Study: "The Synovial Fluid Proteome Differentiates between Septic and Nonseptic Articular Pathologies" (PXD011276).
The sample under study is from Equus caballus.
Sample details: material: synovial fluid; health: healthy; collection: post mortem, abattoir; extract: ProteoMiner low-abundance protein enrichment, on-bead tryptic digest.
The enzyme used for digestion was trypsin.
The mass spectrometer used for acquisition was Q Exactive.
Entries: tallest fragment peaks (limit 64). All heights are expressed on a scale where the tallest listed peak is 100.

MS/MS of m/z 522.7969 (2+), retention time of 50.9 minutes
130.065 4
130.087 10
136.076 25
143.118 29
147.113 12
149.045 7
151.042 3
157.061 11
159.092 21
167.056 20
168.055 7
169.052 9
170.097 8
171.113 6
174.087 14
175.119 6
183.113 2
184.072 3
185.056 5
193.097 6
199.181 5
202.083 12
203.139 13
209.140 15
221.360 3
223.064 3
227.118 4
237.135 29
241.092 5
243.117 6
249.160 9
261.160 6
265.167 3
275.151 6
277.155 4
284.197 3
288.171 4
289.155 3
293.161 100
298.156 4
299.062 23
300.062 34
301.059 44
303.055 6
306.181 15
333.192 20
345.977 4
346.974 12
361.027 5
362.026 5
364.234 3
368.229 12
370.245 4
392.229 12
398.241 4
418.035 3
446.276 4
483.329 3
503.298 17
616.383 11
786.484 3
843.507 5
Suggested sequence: NSGGLLGLWK
Estimated confidence: confident
Runners-up: nothing close
Mods: none | Chemical formula: C48H77N13O13 | Precursor mass error: +2.7 ppm | Intensity explained: 21% | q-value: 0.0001 | Neutral mass: 1043.579 Da
Explained peaks:
130.087	y1-NH3
147.113	y1
159.092	immonium W
174.087	a2
184.072	b2-H2O
185.056	b2-NH3
202.083	b2
241.092	b3-H2O
284.197	GLL internal
333.192	y2
446.276	y3
503.298	y4
616.383	y5
786.484	y7
843.507	y8